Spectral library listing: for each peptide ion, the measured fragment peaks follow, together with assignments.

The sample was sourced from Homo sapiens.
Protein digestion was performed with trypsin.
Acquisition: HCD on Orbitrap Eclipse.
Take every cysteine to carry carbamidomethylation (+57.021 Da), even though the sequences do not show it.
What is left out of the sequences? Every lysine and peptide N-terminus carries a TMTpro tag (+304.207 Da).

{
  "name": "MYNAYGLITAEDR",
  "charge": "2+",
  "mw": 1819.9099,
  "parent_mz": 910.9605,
  "mass": [112.2327, 112.2356, 112.2411, 112.2756, 112.3011, 118.3226, 118.4362, 118.4821, 136.0750, 140.1886, 148.8623, 154.1582, 158.0917, 158.2706, 169.1321, 175.1181, 180.1806, 181.6104, 195.0759, 206.8447, 213.0858, 230.1690, 232.1756, 241.0810, 249.1223, 259.0915, 273.1178, 277.1175, 290.1446, 305.2132, 323.2232, 334.1750, 349.1497, 408.2585, 417.2469, 419.1879, 436.2316, 436.2531, 451.3183, 473.1963, 474.2336, 490.2243, 550.3852, 571.3207, 574.2442, 578.3078, 591.2708, 599.3161, 612.2502, 619.4062, 638.4211, 649.8463, 650.3468, 664.3455, 664.8501, 685.3646, 691.3924, 704.3547, 713.3593, 748.4113, 756.3995, 784.3952, 817.4330, 818.4142, 818.9113, 819.4114, 874.4588, 879.4523, 888.9450, 902.4433, 919.4621, 947.4577, 1004.4783, 1037.5219, 1089.5684, 1108.5579, 1117.5615, 1170.5211, 1188.5436, 1205.5682, 1222.6007, 1230.6482, 1299.6724, 1302.6755, 1385.6647, 1491.6761, 1516.6992, 1573.7258, 1588.7461, 1591.7439, 1639.7585, 1642.7472, 1645.7499, 1646.7758, 1659.7744, 1660.7725, 1663.7838, 1664.7881, 1665.7925, 1694.7932],
  "ab": [5, 5, 5, 5, 5, 5, 5, 5, 15, 5, 5, 10, 12, 5, 5, 75, 6, 45, 5, 5, 10, 24, 8, 7, 10, 5, 11, 6, 40, 35, 5, 5, 9, 24, 5, 5, 5, 56, 33, 6, 5, 10, 12, 9, 8, 8, 10, 16, 5, 7, 5, 5, 10, 6, 7, 6, 5, 12, 31, 5, 8, 43, 8, 5, 10, 16, 22, 5, 6, 9, 7, 11, 42, 26, 7, 23, 35, 5, 5, 7, 26, 10, 5, 9, 46, 6, 15, 5, 7, 19, 7, 11, 8, 12, 34, 59, 45, 65, 100, 6],
  "label": ["", "", "", "", "", "", "", "", "Y immonium", "", "", "", "y(1)-NH3", "", "", "y(1)", "", "", "", "", "", "", "", "", "", "", "y(2)-NH3", "", "y(2)", "tag ion", "", "internal YGL", "internal YNA", "a(1)", "", "y(3)", "", "b(1)", "", "y(4)-NH3", "", "y(4)", "", "a(2)", "y(5)-NH3", "", "y(5)", "b(2)", "", "", "", "", "", "", "", "a(3)", "", "y(6)", "b(3)", "", "a(4)", "b(4)", "y(7)", "", "", "", "y(8)", "", "", "prec-NH3(2+)", "a(5)", "b(5)", "b(6)", "y(9)", "a(7)", "y(10)", "b(7)", "", "", "y(11)-NH3", "y(11)", "b(8)", "", "", "y(12)", "", "", "", "", "", "", "", "", "", "", "", "", "", "", ""]
}
Chance of being right: 99%

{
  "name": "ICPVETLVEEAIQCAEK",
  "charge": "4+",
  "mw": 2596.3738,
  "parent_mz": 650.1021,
  "mass": [116.0166, 157.1337, 169.1337, 173.0922, 181.6112, 185.1650, 187.1443, 195.0766, 195.6556, 197.1287, 198.0875, 201.0872, 201.1236, 204.0803, 213.0872, 213.1600, 215.1393, 229.1186, 230.1705, 231.0979, 232.0753, 241.0822, 242.1502, 244.0754, 259.0929, 272.0704, 275.6711, 281.6801, 284.1245, 289.0970, 289.6687, 292.6905, 305.2149, 312.1195, 313.1875, 314.1715, 326.1716, 329.1648, 330.1301, 338.1952, 342.2029, 343.1077, 344.1822, 358.1615, 361.1183, 373.7320, 387.7295, 388.2886, 390.3043, 397.2099, 406.2195, 409.2089, 418.2992, 425.2039, 425.2403, 427.2197, 429.1987, 435.3259, 443.2144, 443.2507, 451.3207, 452.2509, 461.2437, 487.3209, 493.7697, 502.7748, 514.2881, 536.3143, 542.2830, 550.3116, 550.3365, 554.2829, 559.3170, 562.3530, 577.3276, 578.3298, 580.3634, 599.8458, 608.8514, 625.3201, 633.3901, 643.3306, 664.3671, 690.4114, 746.4564, 774.4508, 793.4200, 811.4310, 903.4929, 921.4789, 922.4637, 939.4892, 960.5161, 986.5302, 1004.5405, 1052.5735, 1099.6145, 1117.6246, 1123.6100, 1216.6929],
  "ab": [3, 3, 31, 2, 2, 3, 4, 4, 3, 4, 2, 5, 4, 4, 8, 2, 4, 11, 5, 3, 3, 4, 4, 2, 8, 4, 2, 4, 2, 3, 21, 5, 9, 6, 2, 2, 12, 3, 13, 10, 2, 3, 2, 8, 3, 25, 18, 4, 7, 4, 2, 6, 45, 2, 2, 2, 7, 6, 3, 2, 45, 10, 9, 13, 18, 15, 2, 9, 2, 16, 5, 2, 4, 7, 4, 100, 38, 3, 4, 2, 2, 2, 2, 2, 5, 26, 2, 26, 14, 3, 9, 11, 2, 19, 13, 4, 3, 6, 2, 2],
  "label": ["", "", "internal PV-CO", "internal EA-CO", "", "internal LV-CO", "internal TL-CO", "", "", "internal PV", "", "internal EA", "internal VE-CO", "internal CA-CO", "internal ET-H2O", "internal LV", "internal TL", "internal VE", "", "internal ET", "internal CA", "internal EE-H2O", "internal IQ", "", "internal EE", "", "", "y(2)-H2O(2+)", "", "internal QC", "", "", "tag ion", "internal EEA-H2O", "internal AIQ", "internal EAI", "internal PVE", "", "internal EEA", "", "internal LVE", "internal CAE-H2O", "internal ETL", "internal VEE", "internal CAE", "", "", "", "a(1)", "y(4)-H2O(2+)", "y(4)(2+)", "", "b(1)", "", "", "internal PVET", "internal VEEA", "", "internal EEAI", "internal VETL", "y(1)", "", "y(5)-H2O(2+)", "", "", "", "", "", "", "", "a(2)", "", "", "y(2)-H2O", "", "b(2)", "y(2)", "", "", "", "y(3)-H2O", "", "", "", "a(4)", "b(4)", "y(4)-H2O", "y(4)", "b(5)", "y(5)-H2O", "y(5)-NH3", "y(5)", "", "b(6)-H2O", "b(6)", "y(6)", "b(7)-H2O", "b(7)", "y(7)", "b(8)"]
}
Chance of being right: 99%

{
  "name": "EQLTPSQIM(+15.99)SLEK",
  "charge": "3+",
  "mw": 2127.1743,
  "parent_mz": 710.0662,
  "mass": [110.0710, 120.0805, 157.0968, 167.0812, 173.1281, 175.1185, 180.1015, 181.6063, 181.6129, 183.1123, 184.1076, 185.0916, 197.1283, 199.0710, 200.1025, 202.1181, 216.0975, 217.0636, 230.1698, 232.1765, 235.0742, 242.1499, 243.1336, 258.1082, 266.1494, 295.1396, 305.2139, 308.1925, 313.1503, 318.1784, 330.1478, 348.1584, 353.6968, 365.7245, 376.2510, 379.7219, 388.2875, 388.7270, 398.2397, 406.2617, 410.2381, 414.2508, 418.2979, 426.2345, 428.2477, 434.2566, 445.7573, 451.2821, 451.3195, 471.7642, 475.3192, 480.2772, 489.3353, 519.3458, 526.7901, 533.2999, 534.3205, 535.7937, 548.2996, 562.3151, 562.3511, 579.3600, 580.3622, 601.3392, 635.3495, 644.3710, 647.3669, 647.4047, 674.3962, 675.3990, 678.3926, 693.4460, 706.3867, 718.4042, 732.4200, 732.4561, 748.4515, 758.4361, 762.4679, 775.4431, 776.4465, 780.4779, 791.4719, 819.4698, 863.5150, 875.5139, 875.9055, 890.5078, 927.5131, 942.5211, 960.5319, 976.5974, 977.5573, 984.4952, 1042.5806, 1053.5304, 1060.5956, 1070.5809, 1088.5886, 1201.6697],
  "ab": [2, 8, 3, 4, 3, 6, 7, 3, 10, 3, 5, 6, 3, 2, 3, 8, 3, 3, 10, 3, 5, 2, 2, 2, 3, 18, 12, 7, 21, 3, 4, 4, 3, 3, 7, 4, 5, 12, 2, 10, 3, 3, 3, 6, 3, 20, 2, 3, 43, 2, 3, 2, 6, 10, 2, 2, 4, 3, 4, 35, 9, 3, 44, 2, 4, 5, 3, 14, 3, 41, 2, 14, 20, 2, 21, 2, 9, 14, 5, 4, 100, 24, 2, 7, 14, 4, 3, 6, 7, 5, 7, 5, 3, 2, 2, 5, 3, 4, 14, 4],
  "label": ["", "", "internal PS-CO", "internal PS-H2O", "", "", "", "", "", "", "", "internal PS", "", "", "", "", "internal SQ", "internal M(+15.99)S-H2O", "", "", "internal M(+15.99)S", "internal QL", "internal LE", "", "", "internal PSQ-H2O", "tag ion", "", "internal PSQ", "", "internal IM(+15.99)S-H2O", "internal IM(+15.99)S", "", "", "", "", "", "", "", "a(1)", "", "", "", "internal PSQI", "", "b(1)", "", "", "y(1)", "", "", "", "", "", "", "", "a(2)", "", "", "b(2)", "y(2)-H2O", "", "y(2)", "", "", "", "", "a(3)", "", "b(3)", "", "y(3)", "", "", "", "", "a(4)", "b(4)-H2O", "y(4)-H2O", "", "b(4)", "y(4)", "", "", "y(5)-CH4SO", "", "", "", "y(5)", "b(6)-H2O", "b(6)", "y(6)-CH4SO", "", "", "", "", "a(7)", "b(7)-H2O", "b(7)", "b(8)"]
}
Chance of being right: 99%